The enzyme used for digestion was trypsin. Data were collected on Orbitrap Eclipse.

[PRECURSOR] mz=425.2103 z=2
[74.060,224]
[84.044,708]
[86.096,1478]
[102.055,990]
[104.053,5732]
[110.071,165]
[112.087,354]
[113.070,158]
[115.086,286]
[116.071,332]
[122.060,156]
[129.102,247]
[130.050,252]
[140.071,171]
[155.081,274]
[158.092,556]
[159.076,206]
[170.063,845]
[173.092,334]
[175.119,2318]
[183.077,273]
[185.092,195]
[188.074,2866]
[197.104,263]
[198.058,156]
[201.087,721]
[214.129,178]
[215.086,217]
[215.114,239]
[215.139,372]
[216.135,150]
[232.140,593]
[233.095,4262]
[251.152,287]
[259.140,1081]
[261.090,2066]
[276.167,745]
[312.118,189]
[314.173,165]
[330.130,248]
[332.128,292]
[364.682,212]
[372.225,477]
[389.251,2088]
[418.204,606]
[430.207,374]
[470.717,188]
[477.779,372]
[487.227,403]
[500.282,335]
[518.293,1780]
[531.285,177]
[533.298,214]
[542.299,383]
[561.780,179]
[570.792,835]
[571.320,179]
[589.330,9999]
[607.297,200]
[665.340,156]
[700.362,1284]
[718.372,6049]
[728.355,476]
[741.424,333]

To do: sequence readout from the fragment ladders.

The precursor has m/z 425.2103 and charge 2+, which gives a neutral mass of 848.406 Da.

Series: y; read from: C-terminus; start: water plus a proton (19.018):
y1 175.119: +156.101 = R
y2 276.167: +101.048 = T
y3 389.251: +113.084 = L/I
y4 518.293: +129.042 = E
y5 589.330: +71.037 = A
y6 718.372: +129.042 = E
Step from the last y ion to MH+: 131.04 = M

Stepping through the b ions from the N-terminus, beginning from a proton (1.007):
b2 261.090: +260.083 = a gap that fits E + M (order open)
b3 332.128: +71.038 = A

The peptide comes out as MEAELTR, calculated mass 848.406 Da. Caveat: nothing in these steps tells L from I.

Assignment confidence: 99%
Marked peaks: 74.06: imm T; 84.04: imm E-H2O; 86.10: imm L/I; 102.06: imm E; 104.05: imm M; 112.09: imm R-NH3; 158.09: y1-NH3; 173.09: internal EA-CO; 175.12: y1; 183.08: internal EA-H2O; 201.09: internal EA; 215.14: internal LT; 233.10: a2; 259.14: y2-NH3; 261.09: b2; 276.17: y2; 312.12: internal EAE-H2O; 314.17: internal AEL; 330.13: internal EAE; 332.13: b3; 372.23: y3-NH3; 389.25: y3; 500.28: y4-H2O; 518.29: y4; 571.32: y5-H2O; 589.33: y5; 700.36: y6-H2O; 718.37: y6